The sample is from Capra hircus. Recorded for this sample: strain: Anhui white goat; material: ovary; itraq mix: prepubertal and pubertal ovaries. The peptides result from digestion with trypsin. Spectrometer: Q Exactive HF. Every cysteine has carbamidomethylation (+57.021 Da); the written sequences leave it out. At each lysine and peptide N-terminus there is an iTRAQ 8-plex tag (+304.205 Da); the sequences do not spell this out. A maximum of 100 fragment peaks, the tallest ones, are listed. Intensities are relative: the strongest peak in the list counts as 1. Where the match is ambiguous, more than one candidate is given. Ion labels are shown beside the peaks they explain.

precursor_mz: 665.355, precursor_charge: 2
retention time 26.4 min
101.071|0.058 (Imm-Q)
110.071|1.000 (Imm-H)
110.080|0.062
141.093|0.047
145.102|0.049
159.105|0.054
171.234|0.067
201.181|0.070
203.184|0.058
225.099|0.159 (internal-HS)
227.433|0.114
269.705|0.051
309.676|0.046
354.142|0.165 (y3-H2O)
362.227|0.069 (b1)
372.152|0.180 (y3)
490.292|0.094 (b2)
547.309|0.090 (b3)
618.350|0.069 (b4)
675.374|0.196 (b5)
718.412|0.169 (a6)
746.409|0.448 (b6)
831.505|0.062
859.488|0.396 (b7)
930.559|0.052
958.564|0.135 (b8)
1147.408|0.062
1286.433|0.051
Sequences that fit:
#1 GQGAGALVHSE | very high
Bond coverage: 8 of 10 | Taxon: Capra hircus | Specificity: one end was not made by the enzyme | Stretches of unproven order: H9-E11